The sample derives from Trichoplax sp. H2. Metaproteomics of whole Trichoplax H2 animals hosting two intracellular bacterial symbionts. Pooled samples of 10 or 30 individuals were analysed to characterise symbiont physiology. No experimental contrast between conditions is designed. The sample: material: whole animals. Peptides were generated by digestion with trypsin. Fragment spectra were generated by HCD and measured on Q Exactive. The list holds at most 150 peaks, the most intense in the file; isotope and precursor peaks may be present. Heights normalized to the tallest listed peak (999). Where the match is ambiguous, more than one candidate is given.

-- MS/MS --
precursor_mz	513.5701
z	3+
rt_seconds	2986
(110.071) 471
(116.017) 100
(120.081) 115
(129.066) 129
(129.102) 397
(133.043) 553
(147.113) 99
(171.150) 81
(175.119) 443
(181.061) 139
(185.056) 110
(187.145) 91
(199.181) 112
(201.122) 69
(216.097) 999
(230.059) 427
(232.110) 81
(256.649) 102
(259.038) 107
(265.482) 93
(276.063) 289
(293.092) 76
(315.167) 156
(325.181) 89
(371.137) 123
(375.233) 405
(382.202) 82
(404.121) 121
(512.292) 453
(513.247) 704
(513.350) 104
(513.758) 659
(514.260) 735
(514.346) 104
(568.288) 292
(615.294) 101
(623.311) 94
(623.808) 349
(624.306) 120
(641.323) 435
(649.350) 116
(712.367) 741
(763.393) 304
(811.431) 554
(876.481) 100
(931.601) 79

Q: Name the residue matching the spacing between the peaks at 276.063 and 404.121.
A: The gap comes to 128.058. The residue that fits is glutamine (Q), residue mass 128.059.

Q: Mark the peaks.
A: 175.119 y(1), 375.233 y(3), 256.649 y(4)++, 649.350 y(5), 325.181 y(5)++, 763.393 y(6), 382.202 y(6)++, 876.481 y(7), 568.288 y(9)++, 276.063 b(2), 404.121 b(3), 623.311 y(10)-H2O++, 623.808 y(10)-NH3++, 133.043 a(1), 201.122 internal-SL, 110.071 H immonium, 624.306 y(10)-NH3++ 13C

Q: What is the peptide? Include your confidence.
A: C(+57.02)DQC(+57.02)VINHHSLR
Match probability: 99%
Not ruled out: none